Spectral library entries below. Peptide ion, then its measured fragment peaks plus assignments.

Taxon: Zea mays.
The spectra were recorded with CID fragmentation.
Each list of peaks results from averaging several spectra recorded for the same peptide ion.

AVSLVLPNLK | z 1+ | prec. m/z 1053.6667
[470.288] 16 b5
[471.287] 100 y4
[485.313] 4
[583.370] 16 b6
[584.367] 19 y5
[613.271] 26
[667.383] 13
[683.437] 8 y6
[796.505] 5 y7
[827.405] 9
[884.552] 9
[907.553] 7 b9
[908.541] 6 b9+i
Probability correct: 0.99

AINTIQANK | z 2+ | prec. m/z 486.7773
[216.093] 4 internal-NT
[228.128] 2 internal-IN
[248.067] 2
[261.151] 8 y2
[299.165] 4 b3
[311.165] 2
[314.133] 2
[332.188] 17 y3
[333.186] 4 y3+i
[343.192] 3 internal-TIQ
[355.193] 3
[382.202] 5 b4-H2O
[385.699] 3 y7-H2O²⁺
[397.175] 3
[400.214] 5 b4
[414.228] 3 internal-TIQA
[424.217] 2
[425.210] 5
[427.226] 4 internal-IQAN
[439.224] 3
[442.232] 5 y4-H2O
[442.735] 7 y8-NH3²⁺
[443.217] 15 y4-NH3
[444.243] 2
[451.239] 2
[457.240] 4 internal-NTIQ
[460.244] 23 y4
[467.290] 2
[468.268] 2
[478.211] 2
[496.264] 2 b5-NH3
[498.246] 3
[500.271] 2
[510.263] 3
[511.234] 3
[529.256] 3
[529.267] 2
[573.325] 28 y5
[575.271] 2
[601.281] 2
[607.287] 3
[609.272] 2
[623.306] 2
[626.302] 8
[629.769] 4
[633.307] 6
[656.362] 3 y6-H2O
[657.344] 3 y6-NH3
[674.372] 36 y6
[684.353] 5
[707.372] 2
[725.379] 6
[726.367] 4
[746.394] 5
[754.369] 4
[770.400] 18 y7-H2O
[771.392] 26 y7-NH3
[788.415] 100 y7
[791.368] 3
[799.392] 5
[812.400] 6
[843.444] 7
[844.445] 10
[901.500] 4 y8
Probability correct: 0.99

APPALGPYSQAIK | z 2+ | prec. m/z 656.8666
[244.089] 3
[266.144] 7 b3
[301.106] 5
[309.187] 3 a4
[331.228] 2 y3
[337.181] 12 b4
[379.228] 5 internal-PPAL
[387.167] 2
[422.267] 7 a5
[450.263] 22 b5
[479.290] 3 a6
[507.283] 13 b6
[531.283] 4
[533.227] 3
[546.315] 5 y5
[572.812] 26 y11²⁺
[602.316] 6
[605.267] 2
[621.338] 100 y12²⁺
[648.350] 3
[660.327] 2 internal-PYSQAI
[686.342] 2
[696.362] 2
[700.324] 3
[701.382] 12
[718.353] 3
[788.383] 2
[800.447] 8
[806.428] 28 y7
[814.395] 3
[829.438] 4
[830.436] 4
[863.449] 64 y8
[885.432] 6
[901.499] 20
[911.448] 3
[958.488] 7
[959.502] 9 y9-NH3
[976.532] 28 y9
[982.482] 8 b10
[998.512] 6
[1047.567] 17 y10
[1053.520] 3 b11
[1071.603] 4
[1087.520] 8
[1096.571] 2
[1144.621] 82 y11
[1167.606] 2
Probability correct: 0.99

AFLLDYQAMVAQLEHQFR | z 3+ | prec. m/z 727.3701
[332.191] 47 b3
[450.239] 26 y3
[478.186] 27 internal-DYQA
[587.297] 47 y4
[626.316] 16
[630.315] 24
[654.992] 18
[665.326] 38 y11²⁺
[665.832] 41 y11²⁺+i
[708.292] 13
[716.341] 42 y5
[720.852] 24 y12-NH3²⁺
[723.321] 12
[729.363] 31 y12²⁺
[796.457] 24
[797.455] 24
[810.889] 53 y13²⁺
[829.424] 26 y6
[830.422] 31
[868.406] 100 y14²⁺
[918.004] 30
[924.950] 77 y15²⁺
[957.478] 56 y7
[973.474] 20
[981.486] 44 y16²⁺
[1028.512] 49 y8
[1127.588] 23 y9
[1128.582] 26 y9+i
[1259.623] 10
Probability correct: 0.99

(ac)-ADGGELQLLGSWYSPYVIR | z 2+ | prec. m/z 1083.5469
[197.125] 6
[215.135] 5
[225.120] 6
[227.171] 4 internal-LL
[229.078] 21 b2
[230.074] 15 internal-DGG
[233.125] 8 internal-PY-CO
[242.145] 17 internal-LQ
[244.089] 13 internal-GGE
[258.139] 4 internal-LGS
[261.119] 12 internal-PY
[271.173] 4 y2-NH3
[272.171] 9
[274.114] 4 internal-SW
[284.121] 5
[286.100] 63 b3
[288.199] 11 y2
[297.117] 8
[300.152] 5 internal-GEL
[310.209] 3
[311.168] 6
[312.154] 4
[313.125] 8
[314.135] 5
[325.113] 14 b4-H2O
[331.122] 14
[341.104] 14
[343.121] 89 b4
[348.153] 13 internal-YSP
[353.177] 8 internal-ELQ-H2O
[355.231] 9 internal-LQL
[357.174] 4 internal-GGEL
[359.116] 42 internal-DGGE
[360.187] 11 internal-PYV
[371.188] 6 internal-ELQ
[387.266] 7 y3
[399.203] 5
[410.204] 8
[426.193] 6
[435.159] 10
[444.169] 6 a5
[447.217] 4 internal-SPYV
[454.152] 16 b5-H2O
[472.163] 100 b5
[472.200] 12
[489.243] 11
[548.247] 7
[567.236] 7 b6-H2O
[585.245] 50 b6
[600.253] 10
[602.271] 6
[630.352] 5 y5-NH3
[647.383] 33 y5
[695.291] 5 b7-H2O
[713.303] 22 b7
[734.415] 29 y6
[826.386] 34 b8
[897.472] 23 y7
[939.469] 7 b9
[1170.583] 10 y9
[1227.607] 35 y10
[1340.684] 18 y11
[1453.764] 9 y12
[1582.835] 5
Probability correct: 0.99

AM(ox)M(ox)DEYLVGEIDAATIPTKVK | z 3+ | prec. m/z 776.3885
[138.059] 14
[219.084] 14 b2
[246.187] 5 y2
[263.077] 6
[286.144] 6 internal-VGE
[327.210] 30 internal-PTK
[392.104] 6
[408.152] 6
[408.269] 7
[415.202] 6
[426.269] 19 internal-PTKV
[514.258] 6
[572.383] 100 y5
[676.310] 8
[685.468] 12 y6
[694.322] 5
[709.243] 5
[721.419] 6 y14²⁺
[773.251] 13 b6
[786.511] 23 y7
[787.498] 8
[804.408] 3
[807.402] 19
[822.339] 17 b7-CH4SO
[857.559] 25 y8
[857.627] 3
[858.351] 8 a7
[858.549] 14 y8+i
[868.328] 5 b7-H2O
[886.348] 36 b7
[887.326] 6
[928.581] 20 y9
[1043.616] 56 y10
[1156.682] 6 y11
[1171.449] 5 b10
[1342.755] 18 y13
[1343.777] 6 y13+i
Probability correct: 0.99